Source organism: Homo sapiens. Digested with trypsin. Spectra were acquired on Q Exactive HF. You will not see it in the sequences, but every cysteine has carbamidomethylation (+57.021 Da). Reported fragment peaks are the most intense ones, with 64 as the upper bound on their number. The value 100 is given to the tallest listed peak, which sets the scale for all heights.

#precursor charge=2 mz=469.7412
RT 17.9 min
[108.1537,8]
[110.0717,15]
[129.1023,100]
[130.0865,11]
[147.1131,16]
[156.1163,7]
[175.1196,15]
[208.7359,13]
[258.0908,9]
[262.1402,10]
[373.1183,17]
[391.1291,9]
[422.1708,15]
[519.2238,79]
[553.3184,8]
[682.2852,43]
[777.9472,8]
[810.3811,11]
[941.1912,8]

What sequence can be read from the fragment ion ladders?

The neutral mass of the precursor (m/z 469.7412, 2+) is 937.468 Da.

y ions: C-terminus first, starting mass water plus a proton (19.018):
y1 147.1131: +128.0953 = K
y2 262.1402: +115.0271 = D
y3 422.1708: +160.0306 = C(+57.02)
y4 519.2238: +97.0530 = P
y5 682.2852: +163.0614 = Y
y6 810.3811: +128.0959 = K
Remaining mass between the last y ion and MH+: 128.09 = K

The sequence assigned to this spectrum is KKYPCDK, and its computed mass is 937.469 Da.

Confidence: 0.99
Peak annotations: 129.1023 [y1-H2O], 130.0865 [y1-NH3], 147.1131 [y1], 258.0908 [int. PC], 262.1402 [y2], 373.1183 [int. PCD], 422.1708 [y3], 519.2238 [y4], 682.2852 [y5], 810.3811 [y6]